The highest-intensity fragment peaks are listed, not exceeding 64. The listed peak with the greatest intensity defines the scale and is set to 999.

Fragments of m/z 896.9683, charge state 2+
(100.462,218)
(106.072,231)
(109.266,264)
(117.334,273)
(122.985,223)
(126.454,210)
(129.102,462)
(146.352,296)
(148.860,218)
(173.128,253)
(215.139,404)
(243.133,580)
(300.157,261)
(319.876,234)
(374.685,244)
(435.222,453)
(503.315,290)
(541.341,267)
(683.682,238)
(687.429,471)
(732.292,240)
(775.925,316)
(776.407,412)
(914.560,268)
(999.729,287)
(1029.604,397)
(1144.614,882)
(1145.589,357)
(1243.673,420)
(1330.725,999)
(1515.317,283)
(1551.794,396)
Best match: LEGYSVDDQVLADKLK, 99%
Mods: none
Formula: C79H129N19O28
Precursor mass error: -1.9 ppm
Species: Eubacterium maltosivorans
Neutral mass: 1791.922 Da
Specificity: one end was not made by the enzyme
Explained peaks: y4 at 503.315, y6 at 687.429, y8 at 914.560, y9 at 1029.604, y10 at 1144.614, y11 at 1243.673, y12 at 1330.725, b2 at 243.133, b3 at 300.157, y1-H2O at 129.102, a2 at 215.139

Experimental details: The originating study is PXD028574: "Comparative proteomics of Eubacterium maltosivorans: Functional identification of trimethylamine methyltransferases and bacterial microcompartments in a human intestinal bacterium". This one is from Eubacterium maltosivorans. Sample details: material: cells; medium: basal medium with 2.5 g/L peptone and 2.5 g/L yeast extract; time: late exponential phase. The proteins were cleaved with trypsin. MS instrument: Orbitrap Exploris 480 | fragmentation: HCD.